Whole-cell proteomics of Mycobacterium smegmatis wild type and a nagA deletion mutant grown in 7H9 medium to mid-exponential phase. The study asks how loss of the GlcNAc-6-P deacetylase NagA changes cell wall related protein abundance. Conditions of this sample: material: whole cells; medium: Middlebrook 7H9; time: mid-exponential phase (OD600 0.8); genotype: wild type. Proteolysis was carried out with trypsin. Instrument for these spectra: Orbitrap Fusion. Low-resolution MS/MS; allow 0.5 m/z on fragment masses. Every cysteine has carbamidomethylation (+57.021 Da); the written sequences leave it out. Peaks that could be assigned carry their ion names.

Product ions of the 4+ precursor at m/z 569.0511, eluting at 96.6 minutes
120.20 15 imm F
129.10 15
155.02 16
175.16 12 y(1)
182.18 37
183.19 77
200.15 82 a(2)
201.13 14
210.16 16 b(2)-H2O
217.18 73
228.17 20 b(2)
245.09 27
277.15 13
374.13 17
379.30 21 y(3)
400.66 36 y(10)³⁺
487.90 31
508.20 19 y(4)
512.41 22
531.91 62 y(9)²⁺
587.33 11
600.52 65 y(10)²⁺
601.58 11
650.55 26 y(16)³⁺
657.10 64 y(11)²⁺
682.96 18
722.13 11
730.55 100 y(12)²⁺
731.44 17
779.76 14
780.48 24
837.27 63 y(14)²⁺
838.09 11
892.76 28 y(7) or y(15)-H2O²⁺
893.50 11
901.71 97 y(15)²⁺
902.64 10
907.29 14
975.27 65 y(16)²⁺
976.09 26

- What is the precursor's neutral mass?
  The expression (m/z − 1.00728) × 4 evaluates to 2272.175 Da.

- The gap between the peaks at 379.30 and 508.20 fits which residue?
  The two peaks differ by 128.90; this matches glutamate (E), residue mass 129.04.

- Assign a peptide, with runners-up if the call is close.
  1. QVPFENVFLHGLIRDEFGR: near certain

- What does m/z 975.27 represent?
  The peak at m/z 975.27 is y(16)²⁺: the last 16 residues (FENVFLHGLIRDEFGR), charge 2+.

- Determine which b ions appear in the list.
  b2.

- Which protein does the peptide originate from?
  Valine--tRNA ligase (valS, I7G5N8), residues 521 to 539.

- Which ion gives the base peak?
  m/z 730.55 is labelled y(12)²⁺, which refers to the last 12 residues (FLHGLIRDEFGR), charge 2+.